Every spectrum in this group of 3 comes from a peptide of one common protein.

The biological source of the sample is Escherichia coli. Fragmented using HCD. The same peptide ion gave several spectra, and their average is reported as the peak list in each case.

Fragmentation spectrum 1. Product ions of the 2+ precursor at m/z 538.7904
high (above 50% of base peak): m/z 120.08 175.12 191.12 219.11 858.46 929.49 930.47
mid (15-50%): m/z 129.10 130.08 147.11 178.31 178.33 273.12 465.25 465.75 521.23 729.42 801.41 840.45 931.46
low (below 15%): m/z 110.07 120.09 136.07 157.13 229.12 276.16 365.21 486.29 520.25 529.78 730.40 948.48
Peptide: FAESRPLEK
Estimated confidence: very strong, 99%
Peak annotations:
- 147.11: y1 +K
- 276.16: y2 +E
- 486.29: y4 +PL
- 729.42: y6 +SR
- 365.21: y6++
- 858.46: y7 +E
- 929.49: y8 +A
- 465.25: y8++
- 219.11: b2 +FA
- 801.41: b7
- 930.47: b8 +E
- 129.10: y1-H2O
- 130.08: y1-NH3
- 840.45: y7-H2O
- 191.12: a2
- 529.78: precursor-H2O++
- 120.08: imm. F
- 465.75: y8++ isotope
- 931.46: b8 isotope

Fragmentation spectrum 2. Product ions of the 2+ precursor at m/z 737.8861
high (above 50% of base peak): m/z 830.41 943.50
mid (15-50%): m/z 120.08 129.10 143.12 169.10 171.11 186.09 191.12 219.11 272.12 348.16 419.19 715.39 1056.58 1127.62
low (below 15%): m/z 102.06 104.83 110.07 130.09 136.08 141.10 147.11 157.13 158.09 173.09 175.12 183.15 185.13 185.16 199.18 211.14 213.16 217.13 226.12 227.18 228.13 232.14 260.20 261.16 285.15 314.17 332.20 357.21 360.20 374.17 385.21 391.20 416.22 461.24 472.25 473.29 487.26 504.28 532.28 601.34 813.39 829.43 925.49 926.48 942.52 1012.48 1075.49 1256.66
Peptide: FAEAIIN[Deamidated]NQIQGR
Estimated confidence: strong, 95%
Peak annotations:
- 175.12: y1 +R
- 232.14: y2 +G
- 360.20: y3 +Q
- 473.29: y4 +I
- 601.34: y5 +Q
- 715.39: y6 +N
- 830.41: y7 +N[Deamidated]
- 943.50: y8 +I
- 472.25: y8++
- 1056.58: y9 +I
- 1127.62: y10 +A
- 1256.66: y11 +E
- 219.11: b2 +FA
- 348.16: b3 +E
- 419.19: b4 +A
- 532.28: b5 +I
- 158.09: y1-NH3
- 813.39: y7-NH3
- 926.48: y8-NH3
- 191.12: a2
- 391.20: a4
- 504.28: a5
- 157.13: internal-AI-CO
- 185.13: internal-AI
- 186.09: internal-QG
- 199.18: internal-II-CO
- 227.18: internal-II
- 272.12: internal-AEA
- 314.17: internal-EAI
- 385.21: internal-AEAI
- 102.06: imm. E
- 120.08: imm. F

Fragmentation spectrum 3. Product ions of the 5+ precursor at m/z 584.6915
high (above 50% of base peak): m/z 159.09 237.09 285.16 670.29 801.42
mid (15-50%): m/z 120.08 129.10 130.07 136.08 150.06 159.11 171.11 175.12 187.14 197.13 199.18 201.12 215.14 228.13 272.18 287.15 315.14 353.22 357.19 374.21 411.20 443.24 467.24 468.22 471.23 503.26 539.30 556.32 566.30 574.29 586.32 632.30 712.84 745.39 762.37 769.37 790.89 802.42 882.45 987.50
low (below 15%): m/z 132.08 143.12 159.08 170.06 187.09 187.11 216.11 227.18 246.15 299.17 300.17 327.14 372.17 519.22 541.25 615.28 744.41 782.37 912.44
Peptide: FHAGQEVLLTGWGVGENHWGGLAEQAR
Estimated confidence: very strong, 99%
Peak annotations:
- 175.12: y1 +R
- 246.15: y2 +A
- 374.21: y3 +Q
- 503.26: y4 +E
- 574.29: y5 +A
- 744.41: y7 +GL
- 801.42: y8 +G
- 987.50: y9 +W
- 712.84: y13++
- 762.37: y14++ +V
- 790.89: y15++ +G
- 541.25: b5
- 670.29: b6 +E
- 769.37: b7 +V
- 882.45: b8 +L
- 357.19: y3-NH3
- 782.37: y15-NH3++
- 327.14: b6-NH3++
- 228.13: internal-GGL
- 299.17: internal-GGLA
- 120.08: imm. F
- 159.09: imm. W
- 802.42: y8 isotope

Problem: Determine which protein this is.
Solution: Probable acrylyl-CoA reductase AcuI (acuI, P26646).

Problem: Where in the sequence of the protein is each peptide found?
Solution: FHAGQEVLLTGWGVGENHWGGLAEQAR (77-103), FAESRPLEK (201-209), FAEAIINNQIQGR (306-318).

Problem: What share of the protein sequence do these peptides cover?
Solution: Residue count: 49 covered of 324 total (15%).